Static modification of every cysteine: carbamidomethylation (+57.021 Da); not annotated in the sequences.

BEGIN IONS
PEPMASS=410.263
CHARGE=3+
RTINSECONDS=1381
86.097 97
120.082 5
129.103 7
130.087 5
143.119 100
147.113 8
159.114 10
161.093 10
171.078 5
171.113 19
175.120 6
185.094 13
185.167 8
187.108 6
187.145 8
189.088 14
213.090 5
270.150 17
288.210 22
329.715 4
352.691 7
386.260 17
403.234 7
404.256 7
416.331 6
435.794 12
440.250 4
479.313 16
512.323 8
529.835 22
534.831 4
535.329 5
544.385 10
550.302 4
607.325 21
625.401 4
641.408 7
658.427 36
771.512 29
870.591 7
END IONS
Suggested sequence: GLTSVINQK(me2)LK, 85%
Chemical formula: C55H101N15O16
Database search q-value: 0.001
Protein's organism: Homo sapiens
Order not shown by the fragments: G1-L2, Q8-L10
Peaks accounted for:
147.113  y1+
544.385  y4+
658.427  y5+
329.715  y5++
771.512  y6+
386.260  y6++
435.794  y7++
479.313  y8++
529.835  y9++
171.113  b2+
129.103  y1-H2O+
130.087  y1-NH3+
641.408  y5-NH3+
440.250  b5-H2O+
143.119  a2+
404.256  prec-H2O+++
159.114  internal-SV-CO
161.093  internal-TS-CO
171.078  internal-TS-H2O
187.108  internal-SV
189.088  internal-TS
512.323  internal-INQK(me2)
86.097  L/I immonium

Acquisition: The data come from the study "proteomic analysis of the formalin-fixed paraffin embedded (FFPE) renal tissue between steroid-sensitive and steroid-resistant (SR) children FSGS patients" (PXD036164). Sample: Homo sapiens. Sample conditions: material: kidney biopsy, formalin-fixed paraffin-embedded; clinical group: focal segmental glomerulosclerosis (children). The protein sample was treated with trypsin for digestion. Precursors were fragmented using HCD; instrument: Q Exactive HF.